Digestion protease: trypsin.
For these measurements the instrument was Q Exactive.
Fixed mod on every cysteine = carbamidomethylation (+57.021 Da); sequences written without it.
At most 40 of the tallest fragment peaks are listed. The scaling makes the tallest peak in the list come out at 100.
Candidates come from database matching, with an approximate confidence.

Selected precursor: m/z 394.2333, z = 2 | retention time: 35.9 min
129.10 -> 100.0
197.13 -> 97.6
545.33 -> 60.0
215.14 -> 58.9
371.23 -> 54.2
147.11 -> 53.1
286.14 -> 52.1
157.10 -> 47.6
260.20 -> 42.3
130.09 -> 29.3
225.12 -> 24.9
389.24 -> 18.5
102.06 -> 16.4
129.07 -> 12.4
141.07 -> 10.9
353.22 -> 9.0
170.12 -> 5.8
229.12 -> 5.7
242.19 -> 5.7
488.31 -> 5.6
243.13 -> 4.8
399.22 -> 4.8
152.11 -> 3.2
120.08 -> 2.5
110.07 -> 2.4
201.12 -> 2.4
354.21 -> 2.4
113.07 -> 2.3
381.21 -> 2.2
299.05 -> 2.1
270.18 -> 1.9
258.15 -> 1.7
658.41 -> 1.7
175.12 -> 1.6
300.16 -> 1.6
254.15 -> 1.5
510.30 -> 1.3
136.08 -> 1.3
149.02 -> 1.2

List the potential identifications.
ELGVEIK
ID confidence: firm

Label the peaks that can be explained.
y(1) +K 147.11; y(2) +I 260.20; y(3) +E 389.24; y(4) +V 488.31; y(5) +G 545.33; y(6) +L 658.41; b(2) +EL 243.13; b(3) +G 300.16; b(4) +V 399.22; y(1)-H2O 129.10; y(1)-NH3 130.09; y(2)-H2O 242.19; y(3)-H2O 371.23; b(2)-H2O 225.12; b(4)-H2O 381.21; a(1) 102.06; a(2) 215.14; internal-GV 157.10; internal-VE-CO 201.12; internal-VE 229.12; internal-LGV 270.18; internal-GVE 286.14

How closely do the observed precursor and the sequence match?
Theory gives m/z 394.2316; the error is then +4.2 ppm.

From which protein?
ABC transporter substrate-binding protein PnrA-like domain-containing protein (HMPREF9195_00118, A0AA87THL6, Treponema medium), residues 66 to 72; the same sequence is also encoded elsewhere (other genes: 1).